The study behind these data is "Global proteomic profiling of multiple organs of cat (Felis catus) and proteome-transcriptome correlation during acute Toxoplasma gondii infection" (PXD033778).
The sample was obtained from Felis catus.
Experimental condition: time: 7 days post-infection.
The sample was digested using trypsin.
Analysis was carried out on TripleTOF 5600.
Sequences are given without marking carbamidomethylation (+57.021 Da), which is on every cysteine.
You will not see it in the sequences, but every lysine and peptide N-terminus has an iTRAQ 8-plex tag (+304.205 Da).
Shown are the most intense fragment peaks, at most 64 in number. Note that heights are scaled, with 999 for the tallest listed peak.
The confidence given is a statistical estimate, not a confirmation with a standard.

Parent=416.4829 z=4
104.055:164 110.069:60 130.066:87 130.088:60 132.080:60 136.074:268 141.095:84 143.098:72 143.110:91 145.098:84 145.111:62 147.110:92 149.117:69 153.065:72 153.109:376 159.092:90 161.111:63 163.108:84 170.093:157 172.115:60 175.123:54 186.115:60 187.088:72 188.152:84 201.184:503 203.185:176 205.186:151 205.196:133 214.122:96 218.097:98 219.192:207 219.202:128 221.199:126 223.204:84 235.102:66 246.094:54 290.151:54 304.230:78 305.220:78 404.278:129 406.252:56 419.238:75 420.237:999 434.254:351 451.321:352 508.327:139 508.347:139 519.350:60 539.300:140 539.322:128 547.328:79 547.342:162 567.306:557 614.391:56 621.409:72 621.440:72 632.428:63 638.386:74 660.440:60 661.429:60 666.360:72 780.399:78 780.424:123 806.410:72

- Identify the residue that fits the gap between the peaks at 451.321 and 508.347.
  The residue matching the gap of 57.026 is glycine (G), residue mass 57.021.

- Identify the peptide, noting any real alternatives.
  DFVNMMLGK
How sure: firm

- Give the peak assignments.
  104.055 = imm M | 420.237 = b1 | 451.321 = y1 | 508.347 = y2 | 539.322 = a2 | 567.306 = b2 | 638.386 = a3 | 780.424 = b4

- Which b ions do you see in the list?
  b1, b2 and b4.

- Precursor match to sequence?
  Taking 416.4846 as the calculated m/z, the error equals -4.2 ppm.

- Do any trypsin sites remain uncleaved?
  It has none.

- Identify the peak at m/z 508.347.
  For m/z 508.347, the assignment is y2: the last 2 residues (GK), charge 1+.